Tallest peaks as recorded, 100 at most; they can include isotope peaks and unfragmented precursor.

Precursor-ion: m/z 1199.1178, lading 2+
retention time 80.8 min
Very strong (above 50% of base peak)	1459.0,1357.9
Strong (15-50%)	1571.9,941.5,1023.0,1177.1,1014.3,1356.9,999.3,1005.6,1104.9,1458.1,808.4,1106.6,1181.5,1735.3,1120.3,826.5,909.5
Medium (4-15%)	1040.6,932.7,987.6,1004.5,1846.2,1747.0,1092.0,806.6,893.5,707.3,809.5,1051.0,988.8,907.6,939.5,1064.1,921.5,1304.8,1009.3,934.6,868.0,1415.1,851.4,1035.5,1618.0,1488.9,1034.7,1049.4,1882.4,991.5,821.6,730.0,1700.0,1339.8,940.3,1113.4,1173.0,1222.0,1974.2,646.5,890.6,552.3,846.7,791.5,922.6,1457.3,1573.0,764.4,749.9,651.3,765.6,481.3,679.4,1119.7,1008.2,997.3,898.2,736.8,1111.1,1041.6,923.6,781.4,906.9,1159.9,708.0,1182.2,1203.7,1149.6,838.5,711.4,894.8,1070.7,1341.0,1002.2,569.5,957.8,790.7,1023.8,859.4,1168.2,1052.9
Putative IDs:
1. TGGNADFYITPTK(+8)NEEVQAVVK(+8) (high, 99%)
Chemical formula: C93[13C]12H165N23[15N]4O36
Cleavages seen: 15 of 21
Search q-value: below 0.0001
Matched peaks:
646.5 b7-NH3+
808.4 b8-H2O+
826.5 b8+
909.5 y8+
921.5 b9-H2O+
932.7 y16-H2O++
939.5 b9+
940.3 b9+ isotope
941.5 y16++
987.6 b18++
999.3 y17++
1034.7 y18++
1040.6 b10+
1041.6 b10+ isotope
1092.0 y19++
1119.7 b11-H2O+
1120.3 y20++
1159.9 y10+
1356.9 b13-H2O+
1357.9 y12+
1459.0 y13+
1488.9 b14+
1571.9 y14+
1573.0 y14+ isotope
1618.0 b15+
1735.3 y15+
1747.0 b16+
1846.2 b17+
1882.4 y16+
1974.2 b18+

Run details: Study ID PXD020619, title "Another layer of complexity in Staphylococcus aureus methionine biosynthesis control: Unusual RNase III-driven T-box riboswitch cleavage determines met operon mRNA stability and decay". The sample was prepared from Staphylococcus aureus subsp. aureus str. Newman. The digesting enzyme was trypsin. Acquired with CID fragmentation. Low-resolution MS/MS; allow 0.5 m/z on fragment masses.